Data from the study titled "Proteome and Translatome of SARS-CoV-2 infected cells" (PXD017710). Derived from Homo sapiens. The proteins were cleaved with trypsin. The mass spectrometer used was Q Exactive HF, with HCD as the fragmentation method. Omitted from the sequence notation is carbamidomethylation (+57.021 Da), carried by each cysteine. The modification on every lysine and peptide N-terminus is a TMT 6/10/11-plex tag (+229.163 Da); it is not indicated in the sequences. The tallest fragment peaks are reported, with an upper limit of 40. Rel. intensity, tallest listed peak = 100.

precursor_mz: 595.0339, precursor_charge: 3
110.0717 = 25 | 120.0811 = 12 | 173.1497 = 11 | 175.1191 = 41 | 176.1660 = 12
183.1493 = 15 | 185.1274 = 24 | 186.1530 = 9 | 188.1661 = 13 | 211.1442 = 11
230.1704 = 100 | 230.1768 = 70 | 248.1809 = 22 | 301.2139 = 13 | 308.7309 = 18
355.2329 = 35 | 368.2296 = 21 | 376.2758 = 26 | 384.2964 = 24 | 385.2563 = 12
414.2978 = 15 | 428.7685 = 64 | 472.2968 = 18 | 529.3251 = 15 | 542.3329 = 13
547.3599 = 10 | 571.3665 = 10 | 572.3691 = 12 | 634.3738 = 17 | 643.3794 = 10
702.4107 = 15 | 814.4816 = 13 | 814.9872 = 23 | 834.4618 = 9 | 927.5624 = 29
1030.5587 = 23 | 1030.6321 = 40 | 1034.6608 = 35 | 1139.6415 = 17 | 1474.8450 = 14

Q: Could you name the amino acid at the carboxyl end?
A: Arginine, R.

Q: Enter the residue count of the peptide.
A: The peptide is 12 residues long.

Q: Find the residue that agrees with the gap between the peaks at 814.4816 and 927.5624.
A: Between the peaks lies a gap of 113.0808, matching leucine or isoleucine (L/I), for which the residue mass is 113.0841.

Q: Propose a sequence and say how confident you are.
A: GKPDLNTTLPIR, very strong

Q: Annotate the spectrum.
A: y1 = 175.1191, whole tag = 230.1704, y3-NH3 = 368.2296, y3 = 385.2563, b4^2 = 428.7685, b6^2 = 542.3329, b8-H2O^2 = 634.3738, b8^2 = 643.3794, y7 = 814.4816, y8 = 927.5624, y10 = 1139.6415

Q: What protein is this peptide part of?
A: Methyl-CpG-binding domain protein 2 (MBD2, Q9UBB5), residues 235 to 246.

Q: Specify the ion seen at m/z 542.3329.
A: m/z 542.3329 is assigned as b6^2, that is, the first 6 residues (GKPDLN), charge 2+.

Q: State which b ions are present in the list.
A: b4, b6 and b8.